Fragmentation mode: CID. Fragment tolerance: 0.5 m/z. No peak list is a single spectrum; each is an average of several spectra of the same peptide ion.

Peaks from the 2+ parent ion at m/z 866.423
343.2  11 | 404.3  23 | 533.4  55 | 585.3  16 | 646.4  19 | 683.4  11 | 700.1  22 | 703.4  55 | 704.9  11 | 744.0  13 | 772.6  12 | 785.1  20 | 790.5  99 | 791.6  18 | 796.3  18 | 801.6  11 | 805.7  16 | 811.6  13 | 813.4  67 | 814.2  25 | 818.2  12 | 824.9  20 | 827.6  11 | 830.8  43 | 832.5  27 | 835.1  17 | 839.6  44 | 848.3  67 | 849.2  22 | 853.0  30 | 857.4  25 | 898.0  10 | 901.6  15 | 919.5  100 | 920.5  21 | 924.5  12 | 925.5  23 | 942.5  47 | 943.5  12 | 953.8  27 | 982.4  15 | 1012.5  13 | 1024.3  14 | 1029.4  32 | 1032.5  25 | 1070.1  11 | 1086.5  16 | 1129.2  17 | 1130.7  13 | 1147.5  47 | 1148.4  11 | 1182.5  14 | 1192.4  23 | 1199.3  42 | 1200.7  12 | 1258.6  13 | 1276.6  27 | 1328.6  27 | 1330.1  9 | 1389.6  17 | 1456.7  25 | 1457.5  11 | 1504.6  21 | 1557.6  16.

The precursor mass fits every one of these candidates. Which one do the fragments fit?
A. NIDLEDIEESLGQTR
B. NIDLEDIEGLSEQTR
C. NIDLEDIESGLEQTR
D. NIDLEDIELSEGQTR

Answer C: NIDLEDIESGLEQTR. b and y ions with a match: 16 for A, 18 for B, 22 for C and 16 for D.

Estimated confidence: confident, 99%
Peak identities: 404.3 -> y3 | 533.4 -> y4 | 646.4 -> y5 | 703.4 -> y6 | 790.5 -> y7 | 919.5 -> y8 | 1032.5 -> y9 | 1147.5 -> y10 | 1276.6 -> y11 | 1389.6 -> y12 | 1504.6 -> y13 | 343.2 -> b3 | 585.3 -> b5 | 813.4 -> b7 | 942.5 -> b8 | 1029.4 -> b9 | 1086.5 -> b10 | 1328.6 -> b12 | 1456.7 -> b13 | 1557.6 -> b14 | 1258.6 -> y11-H2O | 796.3 -> b7-NH3 | 924.5 -> b8-H2O | 925.5 -> b8-NH3 | 1012.5 -> b9-NH3 | 1182.5 -> b11-NH3 | 857.4 -> prec-H2O²⁺ | 791.6 -> y7 isotope | 920.5 -> y8 isotope | 943.5 -> b8 isotope | 1148.4 -> y10 isotope | 1457.5 -> b13 isotope